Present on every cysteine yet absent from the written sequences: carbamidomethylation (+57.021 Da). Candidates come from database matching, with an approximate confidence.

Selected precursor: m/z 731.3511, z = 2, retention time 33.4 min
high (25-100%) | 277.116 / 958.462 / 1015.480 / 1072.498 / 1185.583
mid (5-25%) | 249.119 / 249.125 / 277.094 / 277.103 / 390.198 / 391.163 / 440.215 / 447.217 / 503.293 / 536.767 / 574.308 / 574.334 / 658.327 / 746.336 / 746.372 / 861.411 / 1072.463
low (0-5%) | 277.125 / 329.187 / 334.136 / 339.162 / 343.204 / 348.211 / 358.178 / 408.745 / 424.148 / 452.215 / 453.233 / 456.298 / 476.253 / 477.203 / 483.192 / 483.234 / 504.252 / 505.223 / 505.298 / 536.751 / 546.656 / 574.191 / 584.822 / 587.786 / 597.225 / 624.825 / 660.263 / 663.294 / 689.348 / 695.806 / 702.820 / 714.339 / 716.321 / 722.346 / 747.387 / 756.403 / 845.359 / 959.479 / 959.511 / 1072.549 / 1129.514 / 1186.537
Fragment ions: a2 = 249.125, b2 = 277.116, b3 = 390.198, b4 = 447.217, y5 = 503.293, b5 = 504.252, y12²⁺ = 536.751, y6 = 574.334, y7 = 689.348, b7 = 716.321, p-H2O²⁺ = 722.346, y8 = 746.372, y9 = 861.411, y10 = 958.462, y11 = 1015.480, y12 = 1072.498, b12 = 1129.514, y13 = 1185.583
Match: FEIGGPDGDAGLTGR (secure)
Modified residues: none
Intensity explained: 68%
Organism: Caulobacter vibrioides
Measured neutral mass: 1460.688 Da

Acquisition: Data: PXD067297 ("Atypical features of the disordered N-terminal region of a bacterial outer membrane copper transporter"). The sample was taken from Caulobacter vibrioides NA1000. The sample: strain: NA1000; medium: PYE. Enzyme: trypsin. Instrument for these spectra: timsTOF Pro.